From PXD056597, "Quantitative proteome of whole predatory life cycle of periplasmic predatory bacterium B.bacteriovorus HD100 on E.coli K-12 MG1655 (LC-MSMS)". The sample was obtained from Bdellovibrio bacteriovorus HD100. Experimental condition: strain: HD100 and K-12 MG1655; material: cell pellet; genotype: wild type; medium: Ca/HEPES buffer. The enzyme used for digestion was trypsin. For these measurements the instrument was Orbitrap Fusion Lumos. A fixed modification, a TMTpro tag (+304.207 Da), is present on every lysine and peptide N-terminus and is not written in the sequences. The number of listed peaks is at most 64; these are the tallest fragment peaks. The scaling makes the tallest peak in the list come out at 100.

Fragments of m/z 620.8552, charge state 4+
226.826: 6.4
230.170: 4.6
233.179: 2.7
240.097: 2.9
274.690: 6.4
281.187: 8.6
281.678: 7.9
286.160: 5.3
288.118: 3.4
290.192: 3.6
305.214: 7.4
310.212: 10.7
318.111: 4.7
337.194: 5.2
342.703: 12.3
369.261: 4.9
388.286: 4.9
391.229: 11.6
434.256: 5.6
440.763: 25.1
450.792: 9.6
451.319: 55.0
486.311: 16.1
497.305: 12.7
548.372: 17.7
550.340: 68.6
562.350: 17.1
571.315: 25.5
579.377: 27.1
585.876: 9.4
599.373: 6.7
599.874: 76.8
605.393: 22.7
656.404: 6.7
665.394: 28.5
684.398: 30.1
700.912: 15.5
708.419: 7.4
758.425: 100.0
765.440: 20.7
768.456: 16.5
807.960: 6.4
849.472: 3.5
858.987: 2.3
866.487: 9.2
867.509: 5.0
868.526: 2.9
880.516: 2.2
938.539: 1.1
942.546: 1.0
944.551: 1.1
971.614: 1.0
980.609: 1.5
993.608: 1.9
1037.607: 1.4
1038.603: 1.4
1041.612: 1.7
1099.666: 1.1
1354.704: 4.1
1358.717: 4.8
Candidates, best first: {"KYAQVMADVTGEQK": "99%"}
Modified residues: only the fixed ones | Formula: C91[13C]21H185N21[15N]6O32S | Mass error: -0.4 ppm | Bond coverage: 13 of 13 | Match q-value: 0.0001 | Source protein: Citrate synthase (cit, Q6MK98) | Protein positions: 288-301 | Precursor neutral mass: 2479.392 Da | Residues the ladder does not order: none
Peak identities: y2-NH3^2+ (281.678) | internal TGE (288.118) | y2^2+ (290.192) | intact tag (305.214) | internal MAD (318.111) | b1^2+ (369.261) | b2^2+ (450.792) | y1 (451.319) | b3^2+ (486.311) | b4^2+ (550.340) | y2-NH3 (562.350) | y2 (579.377) | b5^2+ (599.874) | b6^2+ (665.394) | b7^2+ (700.912) | y3 (708.419) | b8^2+ (758.425) | y4 (765.440) | b9^2+ (807.960) | y5 (866.487) | b3 (971.614) | b4 (1099.666)
Probably mixed in: EHIPVLVYGPK [z=3] - y2 (548.372) | b2 (571.315) | y3 (605.393) | b3 (684.398) | y4 (768.456) | b5 (880.516) | y6 (980.609) | b6 (993.608)